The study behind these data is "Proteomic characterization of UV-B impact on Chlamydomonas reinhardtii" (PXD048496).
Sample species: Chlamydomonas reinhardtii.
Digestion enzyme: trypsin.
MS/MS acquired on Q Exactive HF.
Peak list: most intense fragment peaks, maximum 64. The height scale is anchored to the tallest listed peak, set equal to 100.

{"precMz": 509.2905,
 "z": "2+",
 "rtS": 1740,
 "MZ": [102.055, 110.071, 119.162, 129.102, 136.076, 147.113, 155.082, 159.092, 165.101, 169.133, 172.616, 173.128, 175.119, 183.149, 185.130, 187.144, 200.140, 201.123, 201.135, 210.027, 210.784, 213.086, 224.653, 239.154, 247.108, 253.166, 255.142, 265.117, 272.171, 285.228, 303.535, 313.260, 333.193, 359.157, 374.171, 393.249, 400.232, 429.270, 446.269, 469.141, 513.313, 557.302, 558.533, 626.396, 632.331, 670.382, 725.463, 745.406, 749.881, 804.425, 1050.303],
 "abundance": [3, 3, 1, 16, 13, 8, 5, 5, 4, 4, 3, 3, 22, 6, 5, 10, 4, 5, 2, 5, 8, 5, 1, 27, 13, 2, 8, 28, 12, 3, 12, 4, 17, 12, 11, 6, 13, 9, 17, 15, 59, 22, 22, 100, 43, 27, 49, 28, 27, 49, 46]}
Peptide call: EYVLLQPR (secure, 99%)
Precursor mass error: +0.9 ppm; Share of listed intensity explained: 39%; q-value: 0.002; Taxon: Chlamydomonas reinhardtii
Fragment ions:
102.06 a1
136.08 immonium Y
175.12 y1
255.14 y2-NH3
265.12 a2
272.17 y2
374.17 b3-H2O
400.23 y3
513.31 y4
626.40 y5
725.46 y6